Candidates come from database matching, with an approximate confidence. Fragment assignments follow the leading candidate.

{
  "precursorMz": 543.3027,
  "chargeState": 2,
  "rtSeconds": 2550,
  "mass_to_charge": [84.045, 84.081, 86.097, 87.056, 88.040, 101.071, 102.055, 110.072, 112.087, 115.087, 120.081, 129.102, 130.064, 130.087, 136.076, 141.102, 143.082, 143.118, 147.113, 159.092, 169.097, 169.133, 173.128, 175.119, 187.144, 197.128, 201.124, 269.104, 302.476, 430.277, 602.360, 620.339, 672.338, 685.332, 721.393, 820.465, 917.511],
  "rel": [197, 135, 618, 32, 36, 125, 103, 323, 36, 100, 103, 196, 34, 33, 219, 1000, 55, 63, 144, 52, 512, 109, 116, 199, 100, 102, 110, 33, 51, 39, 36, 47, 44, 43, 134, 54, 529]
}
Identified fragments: y1 147.113, y5 620.339, y6 721.393, y7 820.465, y8 917.511, b2 169.097, y1-H2O 129.102, y1-NH3 130.087, a2 141.102, internal-PV-CO 169.133, internal-VT-CO 173.128, internal-PV 197.128, internal-VT 201.124, internal-PVTTSW 672.338, imm K-NH3 84.081, imm W 159.092
Likeliest peptide: APPVTTSWVK
Conf.: near certain, 99%
Mods: none | Monoisotopic mass: 1084.5917 Da | Precursor mass error: -0.8 ppm | Explained intensity: 57% | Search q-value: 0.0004 | Order not fixed by the main ion series: A1-P2, T6-V9

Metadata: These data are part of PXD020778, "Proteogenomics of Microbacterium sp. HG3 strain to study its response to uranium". Sample: Microbacterium sp. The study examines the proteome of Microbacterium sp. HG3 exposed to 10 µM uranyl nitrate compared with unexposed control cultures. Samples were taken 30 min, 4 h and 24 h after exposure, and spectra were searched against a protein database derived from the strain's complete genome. Experimental condition: strain: HG3. The protein sample was treated with trypsin for digestion. Mass spectrometer: Q Exactive HF.